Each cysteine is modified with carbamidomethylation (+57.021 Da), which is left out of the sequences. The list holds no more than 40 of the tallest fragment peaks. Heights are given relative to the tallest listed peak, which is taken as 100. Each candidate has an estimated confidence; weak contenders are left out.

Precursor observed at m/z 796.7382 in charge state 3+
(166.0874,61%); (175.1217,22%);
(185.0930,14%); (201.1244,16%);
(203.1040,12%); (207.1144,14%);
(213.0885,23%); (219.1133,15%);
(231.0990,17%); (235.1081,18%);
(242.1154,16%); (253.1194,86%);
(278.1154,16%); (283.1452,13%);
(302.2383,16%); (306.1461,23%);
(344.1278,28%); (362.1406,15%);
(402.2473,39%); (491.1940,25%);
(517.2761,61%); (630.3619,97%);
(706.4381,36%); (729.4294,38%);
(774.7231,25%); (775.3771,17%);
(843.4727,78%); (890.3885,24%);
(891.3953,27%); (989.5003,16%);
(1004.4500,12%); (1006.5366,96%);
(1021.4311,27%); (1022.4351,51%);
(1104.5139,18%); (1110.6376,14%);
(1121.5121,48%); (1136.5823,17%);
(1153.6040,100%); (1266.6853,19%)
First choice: ETMFLDGLNTLFYNVLDVQR
Est. probability: 0.99
Molecular formula: C108H166N26O33S
Precursor mass error: +4.0 ppm
Intensity explained: 57%
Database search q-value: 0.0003
Neutral mass: 2387.193 Da
Ion assignments:
175.1217 → y1
203.1040 → a2
213.0885 → b2-H2O
231.0990 → b2
278.1154 → YN internal
344.1278 → b3-H2O
362.1406 → b3
402.2473 → y3
491.1940 → b4-H2O
517.2761 → y4
630.3619 → y5
729.4294 → y6
843.4727 → y7
989.5003 → y8-NH3
1004.4500 → b9-NH3
1006.5366 → y8
1104.5139 → b10-H2O
1136.5823 → y9-NH3
1153.6040 → y9
1266.6853 → y10

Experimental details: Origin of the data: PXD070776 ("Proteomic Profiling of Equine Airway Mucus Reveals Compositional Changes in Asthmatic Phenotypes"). Species: Equus caballus. Experimental condition: material: airway mucus from bronchoalveolar lavage fluid; extract: Alcian Blue precipitated mucus pellet, FASP tryptic digest. The enzyme used for digestion was trypsin. Acquisition: HCD on Q Exactive HF.